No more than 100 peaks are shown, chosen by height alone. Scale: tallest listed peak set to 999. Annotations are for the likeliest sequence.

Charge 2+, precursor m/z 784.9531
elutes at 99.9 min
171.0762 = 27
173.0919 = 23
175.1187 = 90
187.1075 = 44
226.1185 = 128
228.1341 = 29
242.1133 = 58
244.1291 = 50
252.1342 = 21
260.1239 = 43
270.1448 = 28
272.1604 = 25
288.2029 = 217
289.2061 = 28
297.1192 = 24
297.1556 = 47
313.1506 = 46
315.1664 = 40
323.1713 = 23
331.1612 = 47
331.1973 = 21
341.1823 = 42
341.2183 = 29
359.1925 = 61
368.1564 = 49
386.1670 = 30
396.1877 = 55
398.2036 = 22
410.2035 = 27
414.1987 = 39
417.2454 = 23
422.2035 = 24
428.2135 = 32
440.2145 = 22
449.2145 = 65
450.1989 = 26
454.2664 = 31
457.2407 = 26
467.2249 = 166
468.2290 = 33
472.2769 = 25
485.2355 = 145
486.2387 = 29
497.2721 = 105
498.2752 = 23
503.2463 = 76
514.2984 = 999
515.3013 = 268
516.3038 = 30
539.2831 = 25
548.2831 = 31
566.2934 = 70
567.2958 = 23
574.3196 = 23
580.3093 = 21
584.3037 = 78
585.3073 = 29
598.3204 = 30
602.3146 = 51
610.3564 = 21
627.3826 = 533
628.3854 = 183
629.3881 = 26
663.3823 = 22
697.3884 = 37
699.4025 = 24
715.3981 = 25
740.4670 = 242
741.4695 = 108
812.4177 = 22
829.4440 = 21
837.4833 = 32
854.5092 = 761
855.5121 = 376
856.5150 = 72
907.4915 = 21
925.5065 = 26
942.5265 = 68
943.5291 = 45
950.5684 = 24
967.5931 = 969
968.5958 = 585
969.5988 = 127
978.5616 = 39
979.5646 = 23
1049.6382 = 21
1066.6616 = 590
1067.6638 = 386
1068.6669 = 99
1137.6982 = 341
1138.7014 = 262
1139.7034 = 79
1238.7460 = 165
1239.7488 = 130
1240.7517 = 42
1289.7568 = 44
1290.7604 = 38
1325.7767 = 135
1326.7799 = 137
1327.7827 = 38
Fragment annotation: 173.0919: int(TA), 175.1187: y1, 187.1075: int(SV), 226.1185: b3-H2O, 228.1341: int(LN), 242.1133: int(STA-H2O), 244.1291: b3, 260.1239: int(STA), 272.1604: int(TAV), 288.2029: y2, 289.2061: y2 13C, 313.1506: b4-H2O, 331.1612: b4, 341.2183: int(LNI), 359.1925: int(VSTA), 414.1987: b5-H2O, 417.2454: y3, 485.2355: b6-H2O, 486.2387: b6-H2O 13C, 497.2721: y4-NH3, 498.2752: y4-NH3 13C, 503.2463: b6, 514.2984: y4, 515.3013: y4 13C, 516.3038: y4 13C2, 574.3196: a7, 584.3037: b7-H2O, 585.3073: b7-H2O 13C, 602.3146: b7, 610.3564: y5-NH3, 627.3826: y5, 628.3854: y5 13C, 629.3881: y5 13C2, 697.3884: b8-H2O, 715.3981: b8, 740.4670: y6, 741.4695: y6 13C, 812.4177: b9-NH3, 829.4440: b9, 837.4833: y7-NH3, 854.5092: y7, 855.5121: y7 13C, 856.5150: y7 13C2, 925.5065: b10-NH3, 942.5265: b10, 943.5291: b10 13C, 950.5684: y8-NH3, 967.5931: y8, 968.5958: y8 13C, 969.5988: y8 13C2, 1049.6382: y9-NH3, 1066.6616: y9, 1067.6638: y9 13C, 1068.6669: y9 13C2, 1137.6982: y10, 1138.7014: y10 13C, 1139.7034: y10 13C2, 1238.7460: y11, 1239.7488: y11 13C, 1240.7517: y11 13C2, 1325.7767: y12, 1326.7799: y12 13C, 1327.7827: y12 13C2
Putative IDs:
  GSVSTAVLNILPELR, probability 0.99
Molecular formula: C69H121N19O22 | Mass error: -1.1 ppm | Explained intensity: 88% | Cleavages seen: 12 of 14

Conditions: The biological material was derived from Magallana hongkongensis. The sample: material: larval shell; time: larva. Digested with trypsin. Measured on Orbitrap Fusion Lumos (HCD).